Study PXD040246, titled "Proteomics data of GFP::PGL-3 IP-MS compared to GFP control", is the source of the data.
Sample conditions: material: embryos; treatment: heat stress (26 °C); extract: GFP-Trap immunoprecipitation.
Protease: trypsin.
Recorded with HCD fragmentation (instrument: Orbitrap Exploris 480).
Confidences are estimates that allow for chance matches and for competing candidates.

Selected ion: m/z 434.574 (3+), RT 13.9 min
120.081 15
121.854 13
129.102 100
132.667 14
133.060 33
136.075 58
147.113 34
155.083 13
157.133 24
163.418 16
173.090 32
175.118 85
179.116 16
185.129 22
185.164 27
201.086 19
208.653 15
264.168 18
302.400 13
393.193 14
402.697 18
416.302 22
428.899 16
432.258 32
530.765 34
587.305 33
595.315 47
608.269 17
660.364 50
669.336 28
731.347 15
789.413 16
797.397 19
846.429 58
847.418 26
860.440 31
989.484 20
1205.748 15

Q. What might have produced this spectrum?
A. KLAEAEDEIKR
Confidence: 0.99

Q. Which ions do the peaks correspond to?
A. y1 +R (175.118) | y3²⁺ +IK (208.653) | y5 +DE (660.364) | y6 +E (789.413) | y7 +A (860.440) | y8 +E (989.484) | y9²⁺ +A (530.765) | y10²⁺ +L (587.305) | y4-H2O²⁺ (264.168) | precursor-NH3³⁺ (428.899)

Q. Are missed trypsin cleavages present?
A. It contains 2, located after K1 and K10.

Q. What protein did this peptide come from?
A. EEA1 (eea-1, G5ED80), residues 575 to 585.

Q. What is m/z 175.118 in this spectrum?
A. m/z 175.118 = y1; the last residue (R), charge 1+.

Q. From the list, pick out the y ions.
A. y1, y3, y5, y6, y7, y8, y9 and y10.